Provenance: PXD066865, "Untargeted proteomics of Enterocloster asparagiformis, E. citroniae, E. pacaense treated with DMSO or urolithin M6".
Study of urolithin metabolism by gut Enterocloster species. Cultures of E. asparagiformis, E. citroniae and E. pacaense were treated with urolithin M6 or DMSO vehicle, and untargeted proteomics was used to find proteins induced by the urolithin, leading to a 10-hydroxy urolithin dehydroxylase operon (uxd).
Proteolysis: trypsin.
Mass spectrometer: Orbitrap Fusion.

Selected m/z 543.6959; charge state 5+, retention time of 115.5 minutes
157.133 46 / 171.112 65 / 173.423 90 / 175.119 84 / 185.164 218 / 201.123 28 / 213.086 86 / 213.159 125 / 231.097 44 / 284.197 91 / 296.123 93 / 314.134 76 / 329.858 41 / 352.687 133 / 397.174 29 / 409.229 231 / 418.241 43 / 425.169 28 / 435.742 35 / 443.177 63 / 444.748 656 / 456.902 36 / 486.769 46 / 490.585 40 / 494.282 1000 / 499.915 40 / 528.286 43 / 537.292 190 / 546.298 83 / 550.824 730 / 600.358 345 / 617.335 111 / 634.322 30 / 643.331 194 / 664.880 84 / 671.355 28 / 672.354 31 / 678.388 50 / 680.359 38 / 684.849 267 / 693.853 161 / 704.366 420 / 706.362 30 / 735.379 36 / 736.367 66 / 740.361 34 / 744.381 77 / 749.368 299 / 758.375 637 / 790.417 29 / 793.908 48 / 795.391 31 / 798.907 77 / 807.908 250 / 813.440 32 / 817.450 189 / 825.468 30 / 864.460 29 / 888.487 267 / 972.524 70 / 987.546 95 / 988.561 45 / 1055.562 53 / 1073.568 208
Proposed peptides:
  IGKLEHFFTPDTEVIVALSAQKDR (confidence 0.99)
PTMs: none
Elemental formula: C123H196N32O37
Theoretical neutral mass: 2713.4439 Da
Precursor error: -0.3 ppm
Matched intensity: 90%
Observed mass: 2713.443 Da
Ion assignments: 494.282: y9(2+), 550.824: y10(2+), 444.748: y8(2+), 758.375: b13(2+), 704.366: y6, 600.358: y11(2+), 749.368: b13-H2O(2+), 684.849: b12-H2O(2+), 888.487: y8, 807.908: b14(2+), 409.229: y7(2+), 185.164: int(VI-CO), 1073.568: b9, 643.331: b11(2+), 537.292: b9(2+), 817.450: y7, 693.853: b12(2+), 352.687: y6(2+), 213.159: int(VI), 617.335: y5, 296.123: int(TPD-H2O), 284.197: int(IVA), 213.086: int(PD), 175.119: y1, 664.880: y12(2+), 546.298: y4, 798.907: b14-H2O(2+), 314.134: int(TPD), 972.524: b8, 171.112: b2, 443.177: int(PDTE), 1055.562: b9-H2O, 678.388: b6, 486.769: b8(2+), 231.097: int(TE), 528.286: y4-H2O, 418.241: y3, 329.858: y9(3+), 435.742: y8-H2O(2+), 634.322: b11-H2O(2+), 825.468: b7, 864.460: b15(2+), 201.123: int(LS)